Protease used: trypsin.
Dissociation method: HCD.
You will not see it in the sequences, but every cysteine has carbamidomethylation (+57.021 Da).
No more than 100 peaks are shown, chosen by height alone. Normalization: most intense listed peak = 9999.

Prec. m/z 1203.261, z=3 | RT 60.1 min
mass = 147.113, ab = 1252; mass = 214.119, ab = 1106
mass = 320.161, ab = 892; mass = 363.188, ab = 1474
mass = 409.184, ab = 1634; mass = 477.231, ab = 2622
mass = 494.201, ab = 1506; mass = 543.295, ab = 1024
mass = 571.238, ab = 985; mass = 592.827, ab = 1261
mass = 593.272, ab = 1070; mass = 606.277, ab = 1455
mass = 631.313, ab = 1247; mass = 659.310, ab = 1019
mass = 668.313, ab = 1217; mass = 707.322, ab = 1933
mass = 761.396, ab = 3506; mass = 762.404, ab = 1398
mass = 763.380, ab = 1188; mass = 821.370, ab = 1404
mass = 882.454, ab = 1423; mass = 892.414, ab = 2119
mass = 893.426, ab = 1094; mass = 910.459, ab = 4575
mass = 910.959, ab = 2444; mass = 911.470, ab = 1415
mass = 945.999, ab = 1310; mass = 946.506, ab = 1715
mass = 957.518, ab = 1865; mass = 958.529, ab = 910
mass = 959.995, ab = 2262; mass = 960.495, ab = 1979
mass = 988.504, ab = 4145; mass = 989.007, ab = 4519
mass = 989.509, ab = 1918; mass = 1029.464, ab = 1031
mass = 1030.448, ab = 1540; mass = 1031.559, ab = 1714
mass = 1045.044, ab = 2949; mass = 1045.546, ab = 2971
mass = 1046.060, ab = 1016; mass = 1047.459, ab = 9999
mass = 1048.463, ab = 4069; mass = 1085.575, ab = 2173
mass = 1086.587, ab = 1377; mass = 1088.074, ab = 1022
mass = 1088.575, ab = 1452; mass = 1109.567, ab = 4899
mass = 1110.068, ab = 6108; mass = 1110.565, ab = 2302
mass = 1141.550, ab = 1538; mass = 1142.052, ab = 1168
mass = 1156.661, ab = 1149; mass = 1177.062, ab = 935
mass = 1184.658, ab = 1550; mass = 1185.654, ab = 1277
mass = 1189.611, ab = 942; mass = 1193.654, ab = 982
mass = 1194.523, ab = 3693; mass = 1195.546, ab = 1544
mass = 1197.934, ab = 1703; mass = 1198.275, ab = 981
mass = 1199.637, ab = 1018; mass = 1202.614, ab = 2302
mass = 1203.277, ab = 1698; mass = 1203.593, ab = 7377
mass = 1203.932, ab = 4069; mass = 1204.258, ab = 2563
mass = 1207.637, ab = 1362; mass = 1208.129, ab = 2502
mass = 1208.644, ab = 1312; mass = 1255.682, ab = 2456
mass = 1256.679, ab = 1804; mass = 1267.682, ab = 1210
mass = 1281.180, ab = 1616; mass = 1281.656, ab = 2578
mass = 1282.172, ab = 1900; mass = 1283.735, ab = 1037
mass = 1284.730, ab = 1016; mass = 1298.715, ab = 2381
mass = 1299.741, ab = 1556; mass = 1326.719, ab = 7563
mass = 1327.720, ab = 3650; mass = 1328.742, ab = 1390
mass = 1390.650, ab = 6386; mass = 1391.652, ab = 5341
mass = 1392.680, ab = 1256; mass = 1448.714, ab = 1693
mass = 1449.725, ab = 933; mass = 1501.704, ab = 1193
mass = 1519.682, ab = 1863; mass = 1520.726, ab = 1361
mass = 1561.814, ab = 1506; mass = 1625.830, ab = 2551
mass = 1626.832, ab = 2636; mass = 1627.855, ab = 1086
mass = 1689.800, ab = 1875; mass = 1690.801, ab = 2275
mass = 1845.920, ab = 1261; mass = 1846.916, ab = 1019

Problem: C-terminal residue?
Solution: Residue: lysine (K).

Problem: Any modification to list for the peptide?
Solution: Yes, specifically carbamylation on the N-terminus.

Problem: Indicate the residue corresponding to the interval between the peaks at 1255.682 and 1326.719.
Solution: With a residue mass of 71.037, alanine (A) matches the gap of 71.037.

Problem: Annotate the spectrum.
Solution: 147.113: y1 +K; 363.188: y3 +SE; 477.231: y4 +N; 606.277: y5 +E; 707.322: y6 +T; 821.370: y7 +N; 1047.459: y9 +PE; 1194.523: y10 +F; 1390.650: y12 +PV; 1519.682: y13 +E; 1689.800: y15 +GI; 1177.062: y22 2+; 214.119: b2 +[Carbamyl]-GI; 761.396: b6; 957.518: b8 +PV; 1085.575: b9 +Q; 543.295: b9 2+; 592.827: b10 2+ +V; 1255.682: b11 +A; 1326.719: b12 +A; 1625.830: b15 +PSD; 910.459: b17 2+ +HG; 959.995: b18 2+ +V; 988.504: b19 2+ +G; 1045.044: b20 2+ +I; 1109.567: b21 2+ +E; 1207.637: b23 2+ +PV; 1298.715: a12; 409.184: DHGV internal; 494.201: PSDHG internal; 571.238: PENTE internal; 593.272: PSDHGV internal; 762.404: b6 M+1; 910.959: b17 2+ M+1; 958.529: b8 M+1; 960.495: b18 2+ M+1; 989.007: b19 2+ M+1; 989.509: b19 2+ M+2; 1045.546: b20 2+ M+1; 1048.463: y9 M+1; 1086.587: b9 M+1; 1110.068: b21 2+ M+1; 1110.565: b21 2+ M+2; 1208.129: b23 2+ M+1; 1256.679: b11 M+1; 1327.720: b12 M+1; 1391.652: y12 M+1; 1626.832: b15 M+1; 1690.801: y15 M+1

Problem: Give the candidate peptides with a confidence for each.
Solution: [Carbamyl]-GIYLRDPVQVAAPSDHGVGIEPVFPENTENSEK [0.99]